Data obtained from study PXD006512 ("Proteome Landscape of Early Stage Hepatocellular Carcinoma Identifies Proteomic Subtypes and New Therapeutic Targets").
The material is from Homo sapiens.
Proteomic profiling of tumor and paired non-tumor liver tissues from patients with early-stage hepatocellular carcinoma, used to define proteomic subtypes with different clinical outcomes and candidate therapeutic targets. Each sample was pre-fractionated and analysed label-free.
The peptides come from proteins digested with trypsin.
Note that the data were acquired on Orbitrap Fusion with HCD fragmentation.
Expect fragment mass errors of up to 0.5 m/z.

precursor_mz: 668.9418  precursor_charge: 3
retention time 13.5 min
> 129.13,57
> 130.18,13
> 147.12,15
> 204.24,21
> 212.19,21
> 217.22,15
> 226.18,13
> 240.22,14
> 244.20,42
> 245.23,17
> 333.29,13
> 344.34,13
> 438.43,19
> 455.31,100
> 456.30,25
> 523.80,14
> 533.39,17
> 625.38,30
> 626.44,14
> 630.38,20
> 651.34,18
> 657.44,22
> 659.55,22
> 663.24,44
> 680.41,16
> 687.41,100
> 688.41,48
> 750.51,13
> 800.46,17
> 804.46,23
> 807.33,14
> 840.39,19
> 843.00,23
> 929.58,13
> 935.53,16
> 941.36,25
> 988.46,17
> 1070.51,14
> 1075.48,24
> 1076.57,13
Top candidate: C[Carbamidomethyl]C[Carbamidomethyl]K[Carbamidomethyl]ADDKETC[Carbamidomethyl]FAEEGK
Assignment confidence: 80%
Neutral mass: 2003.804 Da
Fragment matches: y1-H2O at 129.13 | y1 at 147.12 | y2 at 204.24 | y3 at 333.29 | b8-H2O++ at 523.80 | y5 at 533.39 | y11++ at 657.44 | y6 at 680.41 | y13++ at 750.51 | b6 at 807.33 | y7 at 840.39 | y14++ at 843.00 | b7 at 935.53 | y8 at 941.36 | y9 at 1070.51